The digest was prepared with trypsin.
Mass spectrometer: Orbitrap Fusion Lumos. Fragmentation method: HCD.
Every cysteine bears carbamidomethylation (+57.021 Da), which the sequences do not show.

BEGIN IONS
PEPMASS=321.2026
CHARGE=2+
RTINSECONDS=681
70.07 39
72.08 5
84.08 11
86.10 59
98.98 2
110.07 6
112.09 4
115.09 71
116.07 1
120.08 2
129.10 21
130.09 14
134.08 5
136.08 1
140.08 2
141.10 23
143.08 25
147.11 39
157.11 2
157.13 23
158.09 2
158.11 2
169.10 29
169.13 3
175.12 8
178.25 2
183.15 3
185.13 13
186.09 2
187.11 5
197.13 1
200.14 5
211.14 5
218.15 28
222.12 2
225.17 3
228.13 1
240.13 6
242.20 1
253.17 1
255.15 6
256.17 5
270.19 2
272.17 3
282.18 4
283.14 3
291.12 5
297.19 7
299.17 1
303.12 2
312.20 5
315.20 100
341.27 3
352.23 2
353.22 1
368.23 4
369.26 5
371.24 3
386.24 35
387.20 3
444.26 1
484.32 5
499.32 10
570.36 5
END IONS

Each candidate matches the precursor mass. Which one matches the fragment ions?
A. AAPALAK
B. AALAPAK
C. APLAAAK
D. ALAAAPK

(B)
Matches among the b and y ions: 6 for A, 8 for B, 6 for C and 6 for D.

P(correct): 0.99
Peak assignments:
* 315.20 = y3
* 115.09 = a2
* 86.10 = imm L/I
* 147.11 = y1
* 70.07 = imm P
* 386.24 = y4
* 169.10 = AP internal
* 218.15 = y2
* 143.08 = b2
* 157.13 = AL-CO internal
* 141.10 = AP-CO internal
* 129.10 = y1-H2O
* 130.09 = y1-NH3
* 185.13 = AL internal
* 84.08 = imm K-NH3
* 499.32 = y5
* 297.19 = y3-H2O
* 240.13 = APA internal
* 256.17 = b3
* 200.14 = y2-H2O
* 570.36 = y6
* 368.23 = y4-H2O
* 282.18 = LAP internal
* 353.22 = ALAP internal